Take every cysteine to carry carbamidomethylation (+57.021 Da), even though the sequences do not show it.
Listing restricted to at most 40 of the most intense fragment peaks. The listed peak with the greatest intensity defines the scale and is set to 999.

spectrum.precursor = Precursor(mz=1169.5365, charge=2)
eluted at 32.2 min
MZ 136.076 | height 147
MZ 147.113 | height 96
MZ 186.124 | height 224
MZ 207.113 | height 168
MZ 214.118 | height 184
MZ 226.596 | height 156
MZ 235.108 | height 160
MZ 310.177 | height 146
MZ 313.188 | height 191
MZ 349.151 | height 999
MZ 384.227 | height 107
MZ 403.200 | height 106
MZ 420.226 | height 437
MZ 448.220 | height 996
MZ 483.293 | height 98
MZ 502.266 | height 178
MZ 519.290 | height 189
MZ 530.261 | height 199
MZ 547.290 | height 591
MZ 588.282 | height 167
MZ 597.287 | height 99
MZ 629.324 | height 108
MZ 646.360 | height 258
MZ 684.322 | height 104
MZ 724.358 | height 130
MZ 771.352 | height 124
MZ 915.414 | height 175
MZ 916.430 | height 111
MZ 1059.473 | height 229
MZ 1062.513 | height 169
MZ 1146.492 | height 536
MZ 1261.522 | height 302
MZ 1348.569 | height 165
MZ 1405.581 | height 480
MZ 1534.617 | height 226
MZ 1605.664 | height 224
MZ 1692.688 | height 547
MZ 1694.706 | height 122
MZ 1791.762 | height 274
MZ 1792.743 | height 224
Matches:
- AYNVVVSAEGSN(deam)SGSGSSSSEAYK: near certain, 99%
Modifications: deamidation on N12; Elemental formula: C96H148N26O42; Explained intensity: 83%; Bond coverage: 18 of 23
Peak identities: {"immonium Y": 136.08, "y1": 147.11, "internal-NV-CO": 186.12, "a2": 207.11, "internal-NV": 214.12, "b2": 235.11, "y2": 310.18, "internal-NVV": 313.19, "b3": 349.15, "a4": 420.23, "b4": 448.22, "b5-NH3": 530.26, "b5": 547.29, "y5": 597.29, "b6-NH3": 629.32, "b6": 646.36, "y6": 684.32, "y7": 771.35, "y9": 915.41, "y11": 1059.47, "y12": 1146.49, "y13": 1261.52, "y14": 1348.57, "y15": 1405.58, "y16": 1534.62, "y17": 1605.66, "y18": 1692.69, "y19": 1791.76}

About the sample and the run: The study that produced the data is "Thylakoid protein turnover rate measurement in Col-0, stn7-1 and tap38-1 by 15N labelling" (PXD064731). The sample was obtained from Arabidopsis thaliana. The sample: strain: Col-0; genotype: wild type; treatment: 15N metabolic labelling. The sample was digested using trypsin. Data were collected with HCD fragmentation on Orbitrap Exploris 240.